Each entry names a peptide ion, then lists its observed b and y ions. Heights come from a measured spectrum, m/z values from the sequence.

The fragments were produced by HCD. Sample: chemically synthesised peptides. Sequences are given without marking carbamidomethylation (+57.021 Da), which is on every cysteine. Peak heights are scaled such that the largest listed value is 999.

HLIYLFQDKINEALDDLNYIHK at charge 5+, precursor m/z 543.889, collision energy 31
147.113 165 y1
251.150 346 b2
284.172 375 y2
364.234 344 b3
394.227 62 y6^2
394.229 62 b6^2
397.256 98 y3
509.254 130 y8^2
527.298 999 b4
560.319 174 y4
565.796 230 y9^2
600.976 113 y15^3
601.314 147 y10^2
636.361 77 b10^2
640.382 641 b5
674.362 287 y5
692.685 89 y17^3
787.446 235 y6
787.450 235 b6
793.422 112 b13^2
902.473 203 y7
1017.500 400 y8
1130.584 126 y9

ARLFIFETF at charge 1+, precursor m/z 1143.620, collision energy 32
166.086 130 y1
228.146 257 b2
267.134 164 y2
488.298 192 b4
601.382 201 b5
877.493 999 b7
978.541 219 b8

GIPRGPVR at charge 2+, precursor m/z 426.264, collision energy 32
171.113 155 b2
175.119 999 y1
292.685 15 y5^2
341.211 767 y6^2
371.240 44 y3
397.753 38 y7^2
424.267 98 b4
428.262 435 y4
481.288 41 b5
578.341 15 b6
677.409 324 b7
681.415 123 y6

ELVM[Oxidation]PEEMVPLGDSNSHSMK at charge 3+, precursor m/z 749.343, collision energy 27
147.113 122 y1
243.134 884 b2
342.202 700 b3
365.185 80 y3
489.238 70 b4
586.772 338 y11^2
589.276 83 y5
790.351 121 y7
879.395 197 y16^2
952.913 405 y17^2
962.400 252 y9
1002.447 111 y18^2
1075.484 155 y10
1172.536 999 y11
1271.605 105 y12

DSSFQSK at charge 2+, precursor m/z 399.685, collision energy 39
147.113 438 y1
203.066 181 b2
234.145 999 y2
255.140 17 y4^2
362.203 249 y3
509.272 278 y4
596.304 240 y5
683.336 17 y6

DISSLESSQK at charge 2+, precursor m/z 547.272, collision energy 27
147.113 31 y1
229.118 331 b2
275.171 13 y2
316.150 66 b3
346.185 12 y6^2
362.203 27 y3
403.182 15 b4
433.217 50 y8^2
449.235 90 y4
489.759 12 y9^2
516.266 12 b5
578.278 170 y5
645.309 9 b6
691.362 128 y6
778.394 212 y7
865.426 999 y8

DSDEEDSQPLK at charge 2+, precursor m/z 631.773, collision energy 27
147.113 262 y1
203.066 352 b2
260.197 62 y2
318.093 275 b3
357.250 999 y3
447.136 198 b4
473.230 18 y8^2
485.308 70 y4
530.743 59 y9^2
572.340 314 y5
574.259 33 y10^2
576.178 108 b5
687.367 702 y6
691.205 71 b6
778.237 66 b7
816.410 900 y7
906.296 63 b8
945.452 471 y8
1003.349 17 b9
1060.479 518 y9
1116.433 21 b10

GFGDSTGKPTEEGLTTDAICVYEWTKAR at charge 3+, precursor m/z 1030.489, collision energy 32
175.119 222 y1
205.097 196 b2
246.156 110 y2
262.119 89 b3
374.251 131 y3
377.146 135 b4
464.178 49 b5
475.299 259 y4
477.246 97 y7^2
526.780 31 y8^2
565.225 56 b6
606.795 188 y9^2
622.247 54 b7
632.278 107 b13^2
661.378 480 y5
663.337 59 y10^2
688.820 93 b14^2
698.856 54 y11^2
739.344 63 b15^2
750.342 245 b8
756.369 63 y12^2
790.421 383 y6
847.381 106 b17^2
847.394 106 b9
882.900 58 b18^2
953.484 787 y7
1052.552 415 y8
1077.485 96 b11
1170.562 125 y20^2
1206.527 121 b12
1212.583 999 y9
1263.549 153 b13
1325.667 290 y10
1376.633 119 b14
1396.704 155 y11
1511.731 125 y12
1612.779 99 y13
1713.827 84 y14

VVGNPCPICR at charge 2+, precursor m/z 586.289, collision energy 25
175.119 57 y1
199.144 410 b2
256.166 69 b3
335.150 41 y2
370.208 263 b4
401.689 587 y6^2
458.710 104 y7^2
467.261 28 b5
487.221 54 y8^2
536.755 105 y9^2
545.286 244 y4
627.292 27 b6
705.317 56 y5
802.370 999 y6
916.413 46 y7
973.434 639 y8
1072.503 15 y9

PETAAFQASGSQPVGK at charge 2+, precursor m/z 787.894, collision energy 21
147.113 51 y1
204.134 603 y2
227.103 317 b2
303.203 32 y3
328.150 286 b3
399.187 285 b4
400.255 999 y4
470.225 558 b5
528.314 71 y5
615.346 82 y6
617.293 417 b6
672.367 301 y7
674.846 139 y14^2
739.368 67 y15^2
745.352 355 b7
759.400 494 y8
816.389 298 b8
830.437 620 y9
903.421 148 b9
958.495 465 y10
960.442 34 b10
1047.474 45 b11
1105.564 489 y11
1175.533 304 b12
1247.638 106 y13
1348.686 190 y14
1371.654 263 b14
1428.675 31 b15

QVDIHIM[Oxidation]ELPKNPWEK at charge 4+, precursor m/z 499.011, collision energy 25
147.113 77 y1
228.134 15 b2
276.155 15 y2
280.147 71 y4^2
337.169 26 y5^2
343.161 17 b3
449.743 153 y7^2
467.580 56 y11^3
506.285 20 y8^2
513.266 310 y12^3
550.961 322 y13^3
559.287 181 y4
570.806 23 y9^2
589.303 999 y14^3
616.310 14 b15^3
622.326 95 y15^3
644.324 62 y10^2
673.330 92 y5
700.866 87 y11^2
769.395 50 y12^2
801.425 20 y6
898.478 23 y7

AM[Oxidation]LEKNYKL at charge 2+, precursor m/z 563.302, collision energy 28
132.102 72 y1
219.080 763 b2
260.197 373 y2
332.164 235 b3
423.260 57 y3
454.266 153 y7^2
461.206 157 b4
497.755 512 b8^2
527.784 306 y8^2
537.303 131 y4
589.301 59 b5
665.398 312 y5
703.344 175 b6
794.441 428 y6
866.408 871 b7
907.525 999 y7
994.503 47 b8